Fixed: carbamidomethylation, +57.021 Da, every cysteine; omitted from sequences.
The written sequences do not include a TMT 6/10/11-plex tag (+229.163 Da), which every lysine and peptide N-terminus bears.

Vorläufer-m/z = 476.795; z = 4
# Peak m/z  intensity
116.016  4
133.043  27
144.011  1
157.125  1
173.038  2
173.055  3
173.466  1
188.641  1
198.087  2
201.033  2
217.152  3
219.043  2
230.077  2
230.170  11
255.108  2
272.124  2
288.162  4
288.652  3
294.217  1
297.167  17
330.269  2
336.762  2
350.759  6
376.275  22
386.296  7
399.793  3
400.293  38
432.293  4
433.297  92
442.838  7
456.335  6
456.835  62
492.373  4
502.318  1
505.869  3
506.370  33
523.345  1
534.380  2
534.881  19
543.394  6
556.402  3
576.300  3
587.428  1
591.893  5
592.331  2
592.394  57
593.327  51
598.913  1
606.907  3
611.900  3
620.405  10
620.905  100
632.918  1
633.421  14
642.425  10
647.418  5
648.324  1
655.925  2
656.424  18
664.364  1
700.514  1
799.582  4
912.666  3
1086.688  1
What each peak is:
ion	m/z
y1 +K	376.275
y1 2+	188.641
y2 +G	433.297
y2 2+	217.152
y3 +C	593.327
y3 2+	297.167
y4 +A	664.364
b1 +K	587.428
b1 2+	294.217
b2 +L	700.514
b2 2+	350.759
b3 +V	799.582
b3 2+	400.293
b4 +I	912.666
b4 2+	456.835
b5 2+ +V	506.370
b6 2+ +G	534.881
b7 2+ +D	592.394
b8 2+ +G	620.905
b9 2+ +A	656.424
y3-NH3	576.300
y3-NH3 2+	288.652
b8-H2O 2+	611.900
b9-H2O 2+	647.418
int. GD	173.055
int. GDG	230.077
int. VGD	272.124
C(cam) immonium	133.043
cleaved tag	230.170
Peptide: KLVIVGDGACGK - secure, 99%
Mods: only the fixed ones
Chemical formula: C76[13C]12H153N18[15N]3O22S
Monoisotopic mass: 1903.1533 Da
Intensity explained: 83%
Bonds covered: 11 of 11
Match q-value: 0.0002
From protein: GTP-binding protein rho1-like protein (CTHT_0013650, G0S1H8)
Order taken from the database: none

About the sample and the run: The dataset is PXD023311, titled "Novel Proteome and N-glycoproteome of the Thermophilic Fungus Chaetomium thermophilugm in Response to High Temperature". Sample: Thermochaetoides thermophila. The sample: strain: CGMCC 3.17990; material: mycelium; medium: CCM medium; time: 3 days growth; temperature: 30, 50 and 55 °C mixed in one TMT set; fraction: 3. Enzymatic digestion was performed using trypsin. For these measurements the instrument was Q Exactive Plus and fragmentation was done by HCD.